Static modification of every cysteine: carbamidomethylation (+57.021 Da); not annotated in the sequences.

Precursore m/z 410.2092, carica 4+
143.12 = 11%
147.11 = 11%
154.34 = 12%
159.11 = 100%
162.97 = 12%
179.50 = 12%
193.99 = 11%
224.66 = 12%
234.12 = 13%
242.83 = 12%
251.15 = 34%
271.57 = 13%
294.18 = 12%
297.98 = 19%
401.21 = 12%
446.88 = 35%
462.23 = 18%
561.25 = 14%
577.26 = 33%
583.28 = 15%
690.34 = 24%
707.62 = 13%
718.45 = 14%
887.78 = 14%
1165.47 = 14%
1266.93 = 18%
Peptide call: KY[Phospho]IVHNIIN[Deamidated]N[Deamidated]ISK
ID confidence: 0.95
Close rivals: n/a
Modified residues: phosphorylation on Y2, deamidation on N9 and deamidation on N10
Elemental formula: C71H117N18O24P
Calculated mass: 1636.8226 Da
Ion assignments:
577.26 y5
690.34 y6
462.23 y4
234.12 y2
147.11 y1

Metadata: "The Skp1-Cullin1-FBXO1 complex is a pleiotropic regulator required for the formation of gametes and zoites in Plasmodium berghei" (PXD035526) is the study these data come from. Sample species: Plasmodium berghei anka. Fragments were measured at unit resolution, so match them within 0.5 m/z.